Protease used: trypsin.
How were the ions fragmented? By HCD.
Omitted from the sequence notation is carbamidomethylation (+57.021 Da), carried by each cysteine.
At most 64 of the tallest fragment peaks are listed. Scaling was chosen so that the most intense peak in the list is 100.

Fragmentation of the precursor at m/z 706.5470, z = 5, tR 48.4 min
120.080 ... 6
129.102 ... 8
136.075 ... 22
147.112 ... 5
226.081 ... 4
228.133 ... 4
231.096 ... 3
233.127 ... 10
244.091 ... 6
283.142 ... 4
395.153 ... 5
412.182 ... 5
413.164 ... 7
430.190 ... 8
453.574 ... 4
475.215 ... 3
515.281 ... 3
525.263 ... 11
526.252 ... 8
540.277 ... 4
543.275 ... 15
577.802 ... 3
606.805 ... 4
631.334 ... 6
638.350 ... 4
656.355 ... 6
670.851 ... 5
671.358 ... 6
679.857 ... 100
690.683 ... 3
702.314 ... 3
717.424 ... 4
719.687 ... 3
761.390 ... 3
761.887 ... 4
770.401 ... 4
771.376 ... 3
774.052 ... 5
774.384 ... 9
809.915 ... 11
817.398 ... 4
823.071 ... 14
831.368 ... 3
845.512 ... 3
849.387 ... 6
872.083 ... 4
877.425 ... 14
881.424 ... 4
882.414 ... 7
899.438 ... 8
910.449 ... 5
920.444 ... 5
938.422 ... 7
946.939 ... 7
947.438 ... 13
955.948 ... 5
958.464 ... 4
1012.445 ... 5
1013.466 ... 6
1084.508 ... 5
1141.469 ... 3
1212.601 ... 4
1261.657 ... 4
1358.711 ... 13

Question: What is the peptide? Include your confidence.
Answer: QATEILNEYFYSHLSNPYPSEEAKEELAKK
ID confidence: 0.99

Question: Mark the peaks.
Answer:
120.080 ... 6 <imm(F)>
129.102 ... 8 <y1-H2O>
136.075 ... 22 <imm(Y)>
147.112 ... 5 <y1>
226.081 ... 4 <int(NE-H2O)>
228.133 ... 4 <int(LN)>
231.096 ... 3 <int(TE)>
233.127 ... 10 <unassigned>
244.091 ... 6 <int(NE)>
283.142 ... 4 <b3-H2O>
395.153 ... 5 <unassigned>
412.182 ... 5 <b4-H2O>
413.164 ... 7 <b4-NH3>
430.190 ... 8 <b4>
453.574 ... 4 <y12+++>
475.215 ... 3 <unassigned>
515.281 ... 3 <a5>
525.263 ... 11 <b5-H2O>
526.252 ... 8 <b5-NH3>
540.277 ... 4 <y14+++>
543.275 ... 15 <b5>
577.802 ... 3 <unassigned>
606.805 ... 4 <unassigned>
631.334 ... 6 <y11++>
638.350 ... 4 <b6-H2O>
656.355 ... 6 <b6>
670.851 ... 5 <y12-H2O++>
671.358 ... 6 <y12-H2O++ iso1>
679.857 ... 100 <y12++>
690.683 ... 3 <y18+++>
702.314 ... 3 <unassigned>
717.424 ... 4 <unassigned>
719.687 ... 3 <y19+++>
761.390 ... 3 <y13++>
761.887 ... 4 <y13++ iso1>
770.401 ... 4 <b7>
771.376 ... 3 <unassigned>
774.052 ... 5 <y20+++>
774.384 ... 9 <y20+++ iso1>
809.915 ... 11 <y14++>
817.398 ... 4 <unassigned>
823.071 ... 14 <y21+++>
831.368 ... 3 <unassigned>
845.512 ... 3 <y7>
849.387 ... 6 <unassigned>
872.083 ... 4 <unassigned>
877.425 ... 14 <y22+++>
881.424 ... 4 <b8-H2O>
882.414 ... 7 <b8-NH3>
899.438 ... 8 <b8>
910.449 ... 5 <y16++>
920.444 ... 5 <y23+++>
938.422 ... 7 <unassigned>
946.939 ... 7 <b16-H2O++>
947.438 ... 13 <b16-NH3++>
955.948 ... 5 <b16++>
958.464 ... 4 <y24+++>
1012.445 ... 5 <unassigned>
1013.466 ... 6 <unassigned>
1084.508 ... 5 <unassigned>
1141.469 ... 3 <unassigned>
1212.601 ... 4 <unassigned>
1261.657 ... 4 <y11>
1358.711 ... 13 <y12>

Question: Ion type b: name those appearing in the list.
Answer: b4, b5, b6, b7, b8 and b16.

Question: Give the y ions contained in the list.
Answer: y1, y7, y11, y12, y13, y14, y16, y18, y19, y20, y21, y22, y23 and y24.